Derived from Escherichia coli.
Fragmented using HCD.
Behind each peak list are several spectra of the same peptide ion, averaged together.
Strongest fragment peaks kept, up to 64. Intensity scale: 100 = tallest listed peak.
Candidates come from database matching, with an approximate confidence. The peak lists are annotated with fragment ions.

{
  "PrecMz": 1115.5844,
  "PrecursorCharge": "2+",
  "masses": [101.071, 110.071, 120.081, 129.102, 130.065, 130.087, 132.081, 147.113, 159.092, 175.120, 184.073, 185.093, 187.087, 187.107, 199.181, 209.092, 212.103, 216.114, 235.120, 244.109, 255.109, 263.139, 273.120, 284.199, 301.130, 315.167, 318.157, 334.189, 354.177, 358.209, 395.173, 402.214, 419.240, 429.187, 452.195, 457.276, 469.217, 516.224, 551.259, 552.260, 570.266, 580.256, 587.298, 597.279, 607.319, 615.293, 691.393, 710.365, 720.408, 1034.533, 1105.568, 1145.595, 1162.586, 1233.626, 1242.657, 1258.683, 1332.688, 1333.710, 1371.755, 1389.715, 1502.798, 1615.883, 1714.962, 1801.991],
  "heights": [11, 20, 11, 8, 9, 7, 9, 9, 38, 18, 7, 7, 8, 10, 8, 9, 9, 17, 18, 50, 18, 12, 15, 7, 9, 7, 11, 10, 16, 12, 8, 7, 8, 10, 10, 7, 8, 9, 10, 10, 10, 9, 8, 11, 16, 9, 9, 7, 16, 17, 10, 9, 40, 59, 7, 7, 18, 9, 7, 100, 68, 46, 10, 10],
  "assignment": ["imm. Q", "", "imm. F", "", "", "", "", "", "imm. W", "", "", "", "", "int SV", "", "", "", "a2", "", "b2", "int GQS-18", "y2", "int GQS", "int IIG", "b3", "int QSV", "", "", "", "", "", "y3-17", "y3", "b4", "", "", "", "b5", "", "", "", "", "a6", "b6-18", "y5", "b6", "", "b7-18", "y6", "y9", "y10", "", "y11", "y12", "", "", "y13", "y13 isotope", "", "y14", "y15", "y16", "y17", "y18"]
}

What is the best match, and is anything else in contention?
GWGQSVIIGVAGAGQEISTRPF (high, 99%)

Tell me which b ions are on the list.
b2, b3, b4, b5 and b6.

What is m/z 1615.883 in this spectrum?
The annotation at m/z 1615.883 is y16, which stands for the last 16 residues (IIGVAGAGQEISTRPF), charge 1+.

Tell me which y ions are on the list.
y2, y3, y5, y6, y9, y10, y11, y12, y13, y14, y15, y16, y17 and y18.

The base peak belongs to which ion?
The identity of the m/z 1389.715 peak is y14: the last 14 residues (GVAGAGQEISTRPF), charge 1+.